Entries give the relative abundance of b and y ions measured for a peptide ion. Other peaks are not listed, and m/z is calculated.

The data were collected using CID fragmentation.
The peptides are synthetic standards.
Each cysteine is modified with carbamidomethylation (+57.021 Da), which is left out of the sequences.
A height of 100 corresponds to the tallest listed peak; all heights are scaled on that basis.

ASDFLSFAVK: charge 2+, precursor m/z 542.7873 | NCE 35
159.076 3 b2, 246.181 7 y2, 274.103 13 b3,
317.218 8 y3, 421.172 19 b4, 463.753 7 y8++,
464.287 25 y4, 507.269 9 y9++, 534.256 100 b5,
551.319 68 y5, 621.288 9 b6, 664.403 65 y6,
768.356 3 b7, 811.471 35 y7, 839.393 7 b8,
926.498 52 y8, 938.462 22 b9, 1013.530 3 y9

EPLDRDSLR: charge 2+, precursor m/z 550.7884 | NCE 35
175.119 5 y1, 288.203 2 y2, 323.685 26 y5++,
381.199 4 y6++, 437.741 11 y7++, 455.214 4 b4,
463.733 6 b8++, 486.267 100 y8++, 490.262 2 y4,
646.363 8 y5, 726.342 1 b6, 761.390 2 y6,
926.458 6 b8, 971.527 1 y8

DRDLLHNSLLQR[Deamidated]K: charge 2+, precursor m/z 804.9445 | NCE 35
272.135 3 b2, 304.198 7 y2, 387.162 12 b3,
432.257 5 y3, 432.720 3 b7++, 476.236 4 b8++,
498.783 3 y8++, 500.246 10 b4, 532.778 11 b9++,
545.341 10 y4, 555.325 2 y9++, 589.320 11 b10++,
611.867 1 y10++, 613.330 30 b5, 653.349 100 b11++,
658.425 7 y5, 669.380 3 y11++, 731.892 21 b12++,
745.457 13 y6, 747.431 86 y12++, 750.389 49 b6,
859.500 9 y7, 864.432 18 b7, 951.464 5 b8,
996.559 17 y8, 1064.548 21 b9, 1109.643 2 y9,
1177.632 42 b10, 1222.727 13 y10, 1305.691 27 b11,
1337.754 3 y11

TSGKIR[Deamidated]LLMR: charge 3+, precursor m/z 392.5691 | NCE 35
175.119 1 y1, 189.087 18 b2, 210.125 1 y3++,
266.667 6 y4++, 306.159 6 y2, 322.690 2 b6++,
374.203 3 b4, 379.232 2 b7++, 419.243 8 y3,
435.774 1 b8++, 465.799 2 y7++, 494.310 100 y8++,
532.328 11 y4, 537.826 48 y9++

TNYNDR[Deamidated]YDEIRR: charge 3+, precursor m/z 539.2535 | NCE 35
175.119 2 y1, 216.098 16 b2, 379.161 4 b3,
383.162 1 b6++, 464.693 2 b7++, 493.204 1 b4,
504.765 8 y7++, 522.207 23 b8++, 562.278 13 y8++,
573.347 1 y4, 608.231 1 b5, 619.300 42 y9++,
643.270 1 b10++, 700.831 100 y10++, 757.853 16 y11++

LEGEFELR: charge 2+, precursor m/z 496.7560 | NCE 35
175.119 2 y1, 243.134 32 b2, 288.203 7 y2,
300.155 2 b3, 417.246 6 y3, 429.198 8 b4,
440.214 2 y7++, 564.314 20 y4, 576.266 2 b5,
693.357 3 y5, 705.309 3 b6, 750.378 100 y6,
818.393 2 b7, 879.421 6 y7

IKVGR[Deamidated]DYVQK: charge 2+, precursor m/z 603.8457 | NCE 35
242.186 31 b2, 275.171 6 y2, 341.255 17 b3,
374.240 4 y3, 398.276 2 b4, 433.722 1 y7++,
483.256 3 y8++, 530.793 3 b9++, 537.303 44 y4,
547.304 30 y9++, 555.361 5 b5, 652.330 82 y5,
670.388 27 b6, 809.415 5 y6, 833.452 3 b7,
866.437 43 y7, 932.520 15 b8, 965.505 100 y8,
1060.579 20 b9, 1093.600 1 y9

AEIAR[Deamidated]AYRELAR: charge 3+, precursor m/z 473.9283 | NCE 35
201.087 11 b2, 246.156 2 y2, 314.171 3 b3,
322.696 2 y5++, 385.208 2 b4, 404.227 5 y6++,
439.746 6 y7++, 488.283 1 y4, 518.288 7 y8++,
553.807 23 y9++, 610.349 100 y10++, 674.870 3 y11++

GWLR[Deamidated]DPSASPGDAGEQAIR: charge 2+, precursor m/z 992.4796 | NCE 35
357.192 4 b3, 359.240 3 y3, 487.299 3 y4,
586.289 5 y12++, 629.304 11 b5, 673.363 7 y6,
678.331 5 y14++, 744.400 13 y7, 813.389 2 b7,
814.387 7 y16++, 859.427 1 y8, 870.929 6 y17++,
884.426 10 b8, 916.448 2 y9, 971.458 100 b9,
1013.501 57 y10, 1100.533 31 y11, 1171.570 6 y12,
1240.559 6 b12, 1258.602 4 y13, 1311.596 2 b13,
1355.655 66 y14, 1470.682 25 y15, 1497.661 2 b15,
1625.719 1 b16, 1627.767 1 y16, 1696.756 1 b17,
1809.840 4 b18

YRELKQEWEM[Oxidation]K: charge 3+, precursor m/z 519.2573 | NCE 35
212.099 2 y3++, 294.148 11 y2, 305.139 1 y4++,
320.172 4 b2, 345.700 2 b5++, 409.730 12 b6++,
423.191 3 y3, 433.689 6 y6++, 449.214 13 b3,
474.251 13 b7++, 497.737 100 y7++, 554.279 13 y8++,
562.298 18 b4, 567.291 3 b8++, 609.270 15 y4,
618.800 12 y9++, 631.812 20 b9++, 690.393 28 b5,
696.851 7 y10++, 705.330 14 b10++, 738.313 11 y5,
818.452 2 b6, 866.371 5 y6, 947.495 2 b7

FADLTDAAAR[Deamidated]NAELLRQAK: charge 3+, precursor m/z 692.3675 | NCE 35
219.113 5 b2, 334.140 15 b3, 447.224 6 b4,
521.804 1 y9++, 548.271 4 b5, 600.346 4 y10++,
635.865 10 y11++, 663.298 6 b6, 671.383 15 y12++,
706.902 7 y13++, 734.336 2 b7, 764.416 21 y14++,
805.373 2 b8, 814.939 37 y15++, 871.481 21 y16++,
929.476 100 b17++, 964.995 11 b18++

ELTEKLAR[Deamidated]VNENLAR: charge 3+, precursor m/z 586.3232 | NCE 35
175.119 5 y1, 243.134 6 b2, 246.156 14 y2,
301.666 2 y5++, 344.182 2 b3, 358.688 25 y6++,
359.240 22 y3, 393.224 2 b7++, 408.222 42 y7++,
471.766 10 b8++, 473.283 47 y4, 486.765 31 y8++,
521.301 25 b9++, 522.283 12 y9++, 578.322 17 b10++,
578.825 7 y10++, 601.319 2 b5, 602.326 47 y5,
642.873 26 y11++, 699.865 28 b12++, 707.394 16 y12++,
714.403 2 b6, 716.369 100 y6, 756.407 9 b13++,
757.918 43 y13++, 785.440 8 b7, 791.925 6 b14++,
814.460 4 y14++, 815.437 40 y7, 942.525 5 b8,
972.522 1 y8, 1041.594 4 b9

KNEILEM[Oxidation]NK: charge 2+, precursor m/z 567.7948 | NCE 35
243.145 9 b2, 261.156 91 y2, 269.121 1 y4++,
325.663 3 y5++, 372.188 4 b3, 382.205 1 y6++,
408.191 100 y3, 437.721 38 b7++, 446.726 54 y7++,
485.272 3 b4, 494.742 2 b8++, 503.747 2 y8++,
537.234 14 y4, 598.356 2 b5, 727.398 7 b6,
763.402 3 y6, 874.434 17 b7, 892.444 36 y7,
988.477 6 b8